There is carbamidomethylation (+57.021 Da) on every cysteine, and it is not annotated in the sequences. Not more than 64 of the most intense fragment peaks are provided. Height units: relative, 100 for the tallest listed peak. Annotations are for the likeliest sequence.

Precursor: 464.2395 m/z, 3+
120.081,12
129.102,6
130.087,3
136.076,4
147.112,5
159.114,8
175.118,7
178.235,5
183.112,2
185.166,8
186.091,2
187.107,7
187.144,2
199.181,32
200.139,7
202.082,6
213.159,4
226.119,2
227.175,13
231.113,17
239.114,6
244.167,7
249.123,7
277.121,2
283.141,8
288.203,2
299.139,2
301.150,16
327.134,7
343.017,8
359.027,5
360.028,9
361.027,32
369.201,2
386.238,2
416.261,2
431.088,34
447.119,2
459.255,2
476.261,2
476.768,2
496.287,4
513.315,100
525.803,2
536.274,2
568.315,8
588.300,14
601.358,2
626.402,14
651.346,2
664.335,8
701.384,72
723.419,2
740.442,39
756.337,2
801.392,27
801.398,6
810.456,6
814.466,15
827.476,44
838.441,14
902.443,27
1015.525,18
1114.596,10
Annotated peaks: 147.11 [y(1)], 536.27 [y(4)], 664.34 [y(5)], 801.39 [y(6)], 902.44 [y(7)], 1015.53 [y(8)], 1114.60 [y(9)], 277.12 [b(2)], 129.10 [y(1)-H2O], 130.09 [y(1)-NH3], 838.44 [y(7)-CH4SO], 249.12 [a(2)], 120.08 [imm. F]
Candidate: EFVITHQEM(+15.99)IK
Chance of being right: 99%
Chemical formula: C62H99N15O19S | Explained intensity: 19% | Order not fixed by the main ion series: E1-F2, E8-I10

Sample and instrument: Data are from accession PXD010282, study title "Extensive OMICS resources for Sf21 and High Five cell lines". Species listed for the study: Spodoptera frugiperda and Trichoplusia ni. Experimental condition: strain: High Five; material: cells; extract: tryptic peptides, high pH reversed-phase prefractionated; method: MaxQuant Andromeda peak list, HCD FTMS. Proteolytic enzyme: trypsin. Fragment peaks have been charge-reduced to 1+ wherever their charge could be determined.